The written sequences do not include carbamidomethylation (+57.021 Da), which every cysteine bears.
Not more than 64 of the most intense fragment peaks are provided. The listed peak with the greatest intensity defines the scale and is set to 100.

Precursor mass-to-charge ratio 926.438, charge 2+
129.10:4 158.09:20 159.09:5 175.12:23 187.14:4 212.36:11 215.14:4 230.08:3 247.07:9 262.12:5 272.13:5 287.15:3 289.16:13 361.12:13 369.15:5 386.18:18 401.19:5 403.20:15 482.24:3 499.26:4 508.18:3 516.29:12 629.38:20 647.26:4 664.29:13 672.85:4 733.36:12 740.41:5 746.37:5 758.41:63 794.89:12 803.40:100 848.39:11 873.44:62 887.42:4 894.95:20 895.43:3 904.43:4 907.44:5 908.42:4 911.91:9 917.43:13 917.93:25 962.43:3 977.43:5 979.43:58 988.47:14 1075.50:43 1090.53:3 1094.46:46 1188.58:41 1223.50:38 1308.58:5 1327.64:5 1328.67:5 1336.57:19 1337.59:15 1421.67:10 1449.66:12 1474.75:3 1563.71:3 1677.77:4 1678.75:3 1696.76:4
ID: unknown

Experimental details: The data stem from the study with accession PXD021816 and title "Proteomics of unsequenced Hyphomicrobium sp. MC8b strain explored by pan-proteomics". Source organism: Hyphomicrobium sp. MC8b. The sample: strain: MC8b; material: cells; medium: mineral minimal medium; time: exponential phase; genome: PRJEB40967. The digesting enzyme was trypsin. Recorded on Q Exactive HF.